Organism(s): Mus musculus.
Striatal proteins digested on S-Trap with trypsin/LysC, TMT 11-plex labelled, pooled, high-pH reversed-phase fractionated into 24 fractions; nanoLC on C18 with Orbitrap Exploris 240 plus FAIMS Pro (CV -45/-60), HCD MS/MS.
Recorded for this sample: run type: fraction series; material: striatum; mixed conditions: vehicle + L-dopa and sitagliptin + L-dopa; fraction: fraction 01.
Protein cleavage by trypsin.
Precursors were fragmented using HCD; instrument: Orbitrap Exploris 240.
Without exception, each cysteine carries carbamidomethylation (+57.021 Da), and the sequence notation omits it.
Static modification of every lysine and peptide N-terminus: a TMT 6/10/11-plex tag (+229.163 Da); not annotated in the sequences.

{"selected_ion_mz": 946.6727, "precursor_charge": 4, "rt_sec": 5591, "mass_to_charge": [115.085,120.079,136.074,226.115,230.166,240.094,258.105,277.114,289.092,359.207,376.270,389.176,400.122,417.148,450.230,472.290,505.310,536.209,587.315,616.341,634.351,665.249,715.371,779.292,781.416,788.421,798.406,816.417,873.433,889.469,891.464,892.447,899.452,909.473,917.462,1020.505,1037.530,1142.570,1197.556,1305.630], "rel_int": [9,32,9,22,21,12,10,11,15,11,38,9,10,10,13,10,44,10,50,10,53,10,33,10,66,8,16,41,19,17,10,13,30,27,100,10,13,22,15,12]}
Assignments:
| m/z | ion |
|---|---|
| 376.270 | y_1 +K |
| 505.310 | y_2 +E |
| 634.351 | y_3 +E |
| 781.416 | y_4 +F |
| 909.473 | y_5 +Q |
| 1037.530 | y_6 +Q |
| 1197.556 | y_7 +C |
| 359.207 | b_1 +E |
| 472.290 | b_2 +L |
| 587.315 | b_3 +D |
| 715.371 | b_4 +Q |
| 816.417 | b_5 +T |
| 917.462 | b_6 +T |
| 1142.570 | b_8 +PQ |
| 1305.630 | b_9 +Y |
| 616.341 | y_3-H2O |
| 891.464 | y_5-H2O |
| 892.447 | y_5-NH3 |
| 1020.505 | y_6-NH3 |
| 798.406 | b_5-H2O |
| 899.452 | b_6-H2O |
| 788.421 | a_5 |
| 889.469 | a_6 |
| 226.115 | PQ internal |
| 240.094 | EQ-H2O internal |
| 258.105 | EQ internal |
| 277.114 | FE internal |
| 289.092 | QC internal |
| 389.176 | PQY internal |
| 417.148 | QCQ internal |
| 120.079 | imm(F) |
| 136.074 | imm(Y) |
| 230.166 | intact tag |
Ranking:
1. ELDQTTPQYMENM(+15.99)EQVFEQCQQFEEK (toss-up, 50%)
2. ELDQTTPQYM(+15.99)ENMEQVFEQCQQFEEK (toss-up, 50%)
Same sequence; the site is what is uncertain.
Protein: Protein kinase C and casein kinase substrate in neurons protein 2 (Pacsin2, Q9WVE8) | Location: 214-239 | Species: Mus musculus